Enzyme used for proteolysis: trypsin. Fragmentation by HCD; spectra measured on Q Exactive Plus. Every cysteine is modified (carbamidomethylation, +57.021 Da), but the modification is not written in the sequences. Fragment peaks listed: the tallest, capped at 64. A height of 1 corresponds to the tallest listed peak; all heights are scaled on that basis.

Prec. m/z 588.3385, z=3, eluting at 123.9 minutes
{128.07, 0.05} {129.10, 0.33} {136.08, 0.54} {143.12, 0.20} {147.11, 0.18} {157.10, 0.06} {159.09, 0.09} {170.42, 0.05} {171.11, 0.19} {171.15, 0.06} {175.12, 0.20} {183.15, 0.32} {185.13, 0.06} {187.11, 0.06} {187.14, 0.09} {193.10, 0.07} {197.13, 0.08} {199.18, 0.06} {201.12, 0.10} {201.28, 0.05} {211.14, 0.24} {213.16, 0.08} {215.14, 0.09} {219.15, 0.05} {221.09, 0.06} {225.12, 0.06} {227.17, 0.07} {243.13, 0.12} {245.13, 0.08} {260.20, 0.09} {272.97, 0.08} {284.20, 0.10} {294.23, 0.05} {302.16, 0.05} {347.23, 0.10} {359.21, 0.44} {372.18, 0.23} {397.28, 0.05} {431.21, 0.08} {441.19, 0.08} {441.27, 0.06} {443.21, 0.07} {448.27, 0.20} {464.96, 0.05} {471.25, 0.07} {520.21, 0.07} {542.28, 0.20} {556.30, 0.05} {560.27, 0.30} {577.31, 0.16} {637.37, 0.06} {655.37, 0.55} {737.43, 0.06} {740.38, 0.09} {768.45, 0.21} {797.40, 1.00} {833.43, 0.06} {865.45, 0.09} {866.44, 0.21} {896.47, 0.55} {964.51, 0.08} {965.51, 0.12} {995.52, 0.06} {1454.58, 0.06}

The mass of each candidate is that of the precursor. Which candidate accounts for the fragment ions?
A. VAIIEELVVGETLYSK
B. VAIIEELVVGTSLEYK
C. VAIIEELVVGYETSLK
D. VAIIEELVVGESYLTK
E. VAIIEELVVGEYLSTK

Best fit: C
Matches among the b and y ions: 9 for A, 9 for B, 13 for C, 9 for D and 10 for E.

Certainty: 0.99
Labelled peaks: 129.10 (y1-18), 136.08 (imm Y), 143.12 (a2), 147.11 (y1), 157.10 (int(VG)), 171.11 (b2), 185.13 (int(AI)), 193.10 (int(GY-28)), 199.18 (int(II-28)), 201.12 (int(SL)), 213.16 (int(LV)), 215.14 (int(IE-28)), 221.09 (int(GY)), 225.12 (int(IE-18)), 227.17 (int(II)), 243.13 (int(IE)), 260.20 (y2), 284.20 (b3), 347.23 (y3), 372.18 (int(IEE)), 397.28 (b4), 441.27 (int(ELVV)), 448.27 (y4), 471.25 (int(EELV)), 577.31 (y5), 655.37 (b6), 740.38 (y6), 768.45 (b7), 797.40 (y7), 896.47 (y8)